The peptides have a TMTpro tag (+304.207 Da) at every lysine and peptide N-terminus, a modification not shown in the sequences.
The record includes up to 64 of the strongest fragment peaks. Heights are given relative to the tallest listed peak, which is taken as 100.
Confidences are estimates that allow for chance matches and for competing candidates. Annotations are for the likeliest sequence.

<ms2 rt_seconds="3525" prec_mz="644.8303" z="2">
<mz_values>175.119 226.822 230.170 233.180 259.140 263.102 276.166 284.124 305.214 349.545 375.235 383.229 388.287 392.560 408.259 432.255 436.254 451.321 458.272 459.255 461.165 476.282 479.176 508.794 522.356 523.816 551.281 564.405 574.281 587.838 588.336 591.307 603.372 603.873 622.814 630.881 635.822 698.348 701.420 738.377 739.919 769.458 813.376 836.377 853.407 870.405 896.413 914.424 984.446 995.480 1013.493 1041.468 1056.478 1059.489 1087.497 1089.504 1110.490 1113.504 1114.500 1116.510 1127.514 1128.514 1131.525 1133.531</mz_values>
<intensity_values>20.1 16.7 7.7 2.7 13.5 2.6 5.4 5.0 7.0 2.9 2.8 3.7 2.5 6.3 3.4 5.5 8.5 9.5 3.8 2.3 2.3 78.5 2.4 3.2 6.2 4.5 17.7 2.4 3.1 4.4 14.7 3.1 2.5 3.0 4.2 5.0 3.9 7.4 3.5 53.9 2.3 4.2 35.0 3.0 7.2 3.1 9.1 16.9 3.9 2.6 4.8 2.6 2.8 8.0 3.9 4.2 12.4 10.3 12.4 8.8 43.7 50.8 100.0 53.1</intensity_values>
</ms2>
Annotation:
y1 +R: 175.119
y2 +T: 276.166
y3 +V: 375.235
y4 +T: 476.282
y5 +D: 591.307
y6 +F: 738.377
y7 +D: 853.407
b1 +M: 436.254
b2 +D: 551.281
b3 +F: 698.348
b4 +D: 813.376
b5 +T: 914.424
b6 +V: 1013.493
y2-NH3: 259.140
y4-H2O: 458.272
y4-NH3: 459.255
y5-NH3: 574.281
y7-NH3: 836.377
b5-H2O: 896.413
b6-H2O: 995.480
a1: 408.259
precursor-H2O²⁺: 635.822
internal-DF: 263.102
internal-DFDT: 479.176
whole tag: 305.214
Match: MDFDTVTR
Estimated confidence: near certain, 99%
Modified residues: only the fixed ones; Molecular formula: C49[13C]7H90N12[15N]2O18S; Monoisotopic mass: 1287.6454 Da; Mass error: +0.5 ppm; Intensity explained: 42%; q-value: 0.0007; Measured neutral mass: 1287.646 Da

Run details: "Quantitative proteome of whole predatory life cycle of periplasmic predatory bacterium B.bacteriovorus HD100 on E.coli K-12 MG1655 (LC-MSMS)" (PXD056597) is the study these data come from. Source organism: Bdellovibrio bacteriovorus HD100. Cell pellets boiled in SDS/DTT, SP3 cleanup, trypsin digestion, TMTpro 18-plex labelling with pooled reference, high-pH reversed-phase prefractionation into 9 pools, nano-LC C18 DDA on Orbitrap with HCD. Sample conditions: strain: HD100 and K-12 MG1655; material: cell pellet; genotype: wild type; medium: Ca/HEPES buffer. The peptides come from proteins digested with trypsin. MS used: Orbitrap Fusion Lumos.